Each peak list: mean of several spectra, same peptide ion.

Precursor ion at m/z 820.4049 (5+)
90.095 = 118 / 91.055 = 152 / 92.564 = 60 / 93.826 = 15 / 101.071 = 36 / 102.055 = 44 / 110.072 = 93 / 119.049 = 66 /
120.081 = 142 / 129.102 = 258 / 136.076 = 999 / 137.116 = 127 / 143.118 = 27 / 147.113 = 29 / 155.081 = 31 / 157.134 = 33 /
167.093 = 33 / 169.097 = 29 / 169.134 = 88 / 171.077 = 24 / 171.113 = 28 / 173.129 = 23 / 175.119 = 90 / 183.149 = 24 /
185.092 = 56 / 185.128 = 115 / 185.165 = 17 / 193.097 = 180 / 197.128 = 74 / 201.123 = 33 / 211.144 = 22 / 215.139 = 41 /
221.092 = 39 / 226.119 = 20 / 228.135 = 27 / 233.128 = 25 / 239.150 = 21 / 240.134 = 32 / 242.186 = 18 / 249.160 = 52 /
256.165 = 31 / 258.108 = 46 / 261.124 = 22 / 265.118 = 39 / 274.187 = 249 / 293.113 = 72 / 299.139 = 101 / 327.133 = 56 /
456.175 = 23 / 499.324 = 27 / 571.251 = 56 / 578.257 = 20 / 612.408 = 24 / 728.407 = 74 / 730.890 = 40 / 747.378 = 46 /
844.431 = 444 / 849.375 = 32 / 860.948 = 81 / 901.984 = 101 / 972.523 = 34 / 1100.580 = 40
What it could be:
1. LKKEIPDEVHVDPYLC(+57.02)TYYYEINN(+0.98)QKPPFNDVR, tentative
2. LKKEIPDEVHVDPYLC(+57.02)TYYYEIN(+0.98)NQKPPFNDVR, doubtful
Too few site-determining ions to place the modification firmly.
Protein: Periplasmic oligopeptide-binding protein OppA (oppA, P23843)
Protein positions: 282-314
Annotated peaks for the leading candidate:
y1+ 175.119
y2+ 274.187
y6+ 747.378
y7+ 844.431
y8+ 972.523
y9+ 1100.580
b2+ 242.186
b4+ 499.324
b5+ 612.408
internal IP-CO 183.149
internal IP 211.144
internal IN 228.135
internal PY-CO 233.128
internal PY 261.124
internal TY 265.118
internal YE 293.113
internal YY-CO 299.139
internal YY 327.133
internal YYE 456.175
internal PPFND 571.251
internal PDEVH 578.257
immonium Q 101.071
immonium E 102.055
immonium H 110.072
immonium F 120.081
immonium Y 136.076

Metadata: Sample: Escherichia coli. Method used for fragmentation: HCD.